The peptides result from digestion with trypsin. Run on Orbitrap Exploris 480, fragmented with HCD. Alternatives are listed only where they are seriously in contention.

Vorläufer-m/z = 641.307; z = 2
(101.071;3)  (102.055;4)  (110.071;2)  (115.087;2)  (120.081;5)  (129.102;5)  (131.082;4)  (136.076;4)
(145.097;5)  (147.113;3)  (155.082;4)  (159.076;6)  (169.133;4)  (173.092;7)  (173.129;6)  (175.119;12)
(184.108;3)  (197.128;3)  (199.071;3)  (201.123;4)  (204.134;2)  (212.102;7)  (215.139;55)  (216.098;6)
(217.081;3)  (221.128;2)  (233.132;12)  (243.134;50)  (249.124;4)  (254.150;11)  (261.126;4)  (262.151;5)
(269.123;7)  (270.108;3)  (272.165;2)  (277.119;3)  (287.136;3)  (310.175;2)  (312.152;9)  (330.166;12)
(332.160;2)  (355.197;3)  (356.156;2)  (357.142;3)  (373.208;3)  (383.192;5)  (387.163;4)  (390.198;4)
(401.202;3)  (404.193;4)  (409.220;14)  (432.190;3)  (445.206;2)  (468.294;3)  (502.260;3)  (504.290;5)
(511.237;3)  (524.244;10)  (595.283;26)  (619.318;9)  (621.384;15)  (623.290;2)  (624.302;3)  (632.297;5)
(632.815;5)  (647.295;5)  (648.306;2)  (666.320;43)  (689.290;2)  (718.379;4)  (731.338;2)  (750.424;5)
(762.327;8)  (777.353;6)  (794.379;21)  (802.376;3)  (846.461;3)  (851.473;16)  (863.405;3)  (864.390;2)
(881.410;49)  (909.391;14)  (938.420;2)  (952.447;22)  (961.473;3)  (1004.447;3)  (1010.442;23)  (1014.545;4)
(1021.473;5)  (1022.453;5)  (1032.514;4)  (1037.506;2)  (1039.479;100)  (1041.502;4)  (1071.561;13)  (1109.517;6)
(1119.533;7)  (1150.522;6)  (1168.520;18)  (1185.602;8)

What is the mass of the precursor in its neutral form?
1280.599 Da, from (m/z − 1.00728) × 2.

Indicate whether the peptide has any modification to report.
No, none.

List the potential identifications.
IESASQAADFSR
Chance of being right: 99%
Close rivals: -

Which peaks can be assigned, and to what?
  101.071 imm Q
  102.055 imm E
  120.081 imm F
  131.082 internal SA-CO
  159.076 internal SA
  175.119 y1
  199.071 internal ES-H2O
  215.139 a2
  216.098 internal SQ
  217.081 internal ES
  243.134 b2
  262.151 y2
  269.123 internal ASQ-H2O
  287.136 internal ASQ
  312.152 b3-H2O
  330.166 b3
  373.208 a4
  383.192 b4-H2O
  401.202 b4
  409.220 y3
  511.237 y10-H2O^2
  524.244 y4
  595.283 y5
  632.297 precursor-H2O^2
  648.306 y6-H2O
  666.320 y6
  777.353 y7-NH3
  794.379 y7
  863.405 y8-H2O
  864.390 y8-NH3
  881.410 y8
  952.447 y9
  1021.473 y10-H2O
  1022.453 y10-NH3
  1039.479 y10
  1168.520 y11

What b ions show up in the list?
b2, b3 and b4.

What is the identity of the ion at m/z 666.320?
m/z 666.320 is labelled y6, which refers to the last 6 residues (AADFSR), charge 1+.

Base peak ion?
m/z 1039.479 is due to y10, that is, the last 10 residues (SASQAADFSR), charge 1+.

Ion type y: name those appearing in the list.
y1, y2, y3, y4, y5, y6, y7, y8, y9, y10 and y11.